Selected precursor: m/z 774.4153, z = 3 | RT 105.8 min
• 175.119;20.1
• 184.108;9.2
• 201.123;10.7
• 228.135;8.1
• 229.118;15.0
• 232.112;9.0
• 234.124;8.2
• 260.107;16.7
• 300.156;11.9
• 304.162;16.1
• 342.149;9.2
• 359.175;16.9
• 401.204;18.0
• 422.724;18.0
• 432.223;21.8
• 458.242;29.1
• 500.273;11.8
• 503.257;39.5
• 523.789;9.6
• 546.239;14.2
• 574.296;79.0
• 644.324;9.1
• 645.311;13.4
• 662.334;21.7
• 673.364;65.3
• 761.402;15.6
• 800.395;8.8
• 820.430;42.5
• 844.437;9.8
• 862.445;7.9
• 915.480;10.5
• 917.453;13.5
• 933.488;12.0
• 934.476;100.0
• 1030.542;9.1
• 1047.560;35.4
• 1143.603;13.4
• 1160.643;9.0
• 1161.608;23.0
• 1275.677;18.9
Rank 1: QMVFGVVTAIDLLNFVAAQER
Probability: 99%
Modifications: none
Mass error: -0.4 ppm
Explained intensity: 87%
Backbone bonds with an ion: 17 of 20
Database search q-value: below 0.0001
Source protein: Cystathionine beta-synthase (CBS, P35520)
Location: 528-548
Taxon: Homo sapiens
Observed mass: 2320.224 Da
Peak labels:
• 175.119;20.1 "y1"
• 184.108;9.2 "?"
• 201.123;10.7 "int. VT"
• 228.135;8.1 "int. LN"
• 229.118;15.0 "int. ID"
• 232.112;9.0 "a2"
• 234.124;8.2 "?"
• 260.107;16.7 "b2"
• 300.156;11.9 "int. AID"
• 304.162;16.1 "y2"
• 342.149;9.2 "b3-NH3"
• 359.175;16.9 "b3"
• 401.204;18.0 "int. TAID"
• 422.724;18.0 "?"
• 432.223;21.8 "y3"
• 458.242;29.1 "?"
• 500.273;11.8 "?"
• 503.257;39.5 "y4"
• 523.789;9.6 "?"
• 546.239;14.2 "b5-NH3"
• 574.296;79.0 "y5"
• 644.324;9.1 "b6-H2O"
• 645.311;13.4 "b6-NH3"
• 662.334;21.7 "b6"
• 673.364;65.3 "y6"
• 761.402;15.6 "b7"
• 800.395;8.8 "?"
• 820.430;42.5 "y7"
• 844.437;9.8 "b8-H2O"
• 862.445;7.9 "b8"
• 915.480;10.5 "b9-H2O"
• 917.453;13.5 "y8-NH3"
• 933.488;12.0 "b9"
• 934.476;100.0 "y8"
• 1030.542;9.1 "y9-NH3"
• 1047.560;35.4 "y9"
• 1143.603;13.4 "?"
• 1160.643;9.0 "y10"
• 1161.608;23.0 "b11"
• 1275.677;18.9 "y11"

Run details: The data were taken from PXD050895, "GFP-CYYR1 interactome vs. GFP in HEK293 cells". Sample from Homo sapiens. Sample details: strain: HEK293; material: cell lysate; extract: GFP-Trap affinity pull-down. Proteins were proteolysed with trypsin. Data were collected with HCD fragmentation on Q Exactive HF-X.